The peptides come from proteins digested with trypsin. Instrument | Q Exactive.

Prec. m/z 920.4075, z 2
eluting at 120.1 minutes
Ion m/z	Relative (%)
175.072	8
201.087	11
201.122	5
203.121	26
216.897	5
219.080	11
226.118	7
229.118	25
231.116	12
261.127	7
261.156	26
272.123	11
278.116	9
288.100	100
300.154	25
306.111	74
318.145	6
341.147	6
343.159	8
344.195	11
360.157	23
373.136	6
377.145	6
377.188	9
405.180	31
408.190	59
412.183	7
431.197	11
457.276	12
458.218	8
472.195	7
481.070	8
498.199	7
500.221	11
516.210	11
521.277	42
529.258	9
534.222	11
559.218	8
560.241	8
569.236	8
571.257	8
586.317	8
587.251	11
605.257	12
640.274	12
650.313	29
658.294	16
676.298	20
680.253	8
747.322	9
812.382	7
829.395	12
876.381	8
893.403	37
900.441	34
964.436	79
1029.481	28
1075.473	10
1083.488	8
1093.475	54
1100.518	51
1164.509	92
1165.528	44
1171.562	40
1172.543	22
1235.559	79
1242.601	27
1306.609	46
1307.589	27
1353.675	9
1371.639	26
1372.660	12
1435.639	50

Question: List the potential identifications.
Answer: {"SSMVEAAAEANEELM[Oxidation]NK": "very strong, 99%"}

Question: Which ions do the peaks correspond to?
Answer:
261.156 → y2
408.190 → y3
521.277 → y4
650.313 → y5
893.403 → y7
964.436 → y8
1093.475 → y9
1164.509 → y10
1235.559 → y11
1306.609 → y12
1435.639 → y13
175.072 → b2
306.111 → b3
405.180 → b4
534.222 → b5
605.257 → b6
676.298 → b7
747.322 → b8
876.381 → b9
344.195 → y3-CH4SO
457.276 → y4-CH4SO
586.317 → y5-CH4SO
900.441 → y8-CH4SO
1029.481 → y9-CH4SO
1075.473 → y9-H2O
1100.518 → y10-CH4SO
1171.562 → y11-CH4SO
1242.601 → y12-CH4SO
1371.639 → y13-CH4SO
288.100 → b3-H2O
516.210 → b5-H2O
587.251 → b6-H2O
658.294 → b7-H2O
278.116 → a3
377.188 → a4
201.087 → int EA
201.122 → int VE-CO
203.121 → int MV-CO
219.080 → int SM
229.118 → int VE
231.116 → int MV
261.127 → int LM[Oxidation]
272.123 → int EAA
300.154 → int VEA
318.145 → int SMV
343.159 → int EAAA
360.157 → int MVE
373.136 → int NEE
431.197 → int MVEA

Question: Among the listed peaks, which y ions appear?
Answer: y2, y3, y4, y5, y7, y8, y9, y10, y11, y12 and y13.